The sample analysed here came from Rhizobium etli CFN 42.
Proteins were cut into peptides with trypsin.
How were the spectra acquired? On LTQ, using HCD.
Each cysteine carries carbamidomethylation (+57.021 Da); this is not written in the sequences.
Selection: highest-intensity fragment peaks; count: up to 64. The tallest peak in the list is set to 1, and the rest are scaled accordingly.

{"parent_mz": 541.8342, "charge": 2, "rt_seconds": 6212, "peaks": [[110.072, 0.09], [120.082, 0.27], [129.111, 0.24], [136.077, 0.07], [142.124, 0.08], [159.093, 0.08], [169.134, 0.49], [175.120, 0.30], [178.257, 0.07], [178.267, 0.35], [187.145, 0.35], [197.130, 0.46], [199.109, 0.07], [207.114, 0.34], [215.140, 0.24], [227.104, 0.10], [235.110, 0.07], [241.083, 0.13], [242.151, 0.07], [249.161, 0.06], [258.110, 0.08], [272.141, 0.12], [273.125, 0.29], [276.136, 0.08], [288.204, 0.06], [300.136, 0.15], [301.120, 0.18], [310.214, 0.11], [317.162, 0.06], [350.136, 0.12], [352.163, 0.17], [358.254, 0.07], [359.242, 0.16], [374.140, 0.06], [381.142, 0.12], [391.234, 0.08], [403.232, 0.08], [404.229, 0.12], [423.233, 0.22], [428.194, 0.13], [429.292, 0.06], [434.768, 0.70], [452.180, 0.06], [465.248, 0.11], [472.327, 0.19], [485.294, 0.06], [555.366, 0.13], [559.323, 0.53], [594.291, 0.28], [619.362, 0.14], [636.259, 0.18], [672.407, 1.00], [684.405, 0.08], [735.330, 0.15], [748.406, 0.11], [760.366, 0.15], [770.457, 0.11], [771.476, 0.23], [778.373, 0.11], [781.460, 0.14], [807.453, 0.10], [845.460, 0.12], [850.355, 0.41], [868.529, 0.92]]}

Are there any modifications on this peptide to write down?
No modification to report.

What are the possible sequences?
1. ITPVLGVVER [0.99]

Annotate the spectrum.
y1 175.120, a2 187.145, b2-H2O 197.130, b2 215.140, internal-PVL 310.214, y3 403.232, y8²⁺ 434.768, y9²⁺ 485.294, y5 559.323, y6 672.407, y7 771.476, y8 868.529
Likely also present: VDHIEPSPEM(+15.99)LALR, 3+, precursor 541.61. Ions: y2 288.204, b3 352.163, y3 359.242, b4 465.248, y4 472.327, b5 594.291, y5 619.362, y6 748.406, b7 778.373, y7 845.460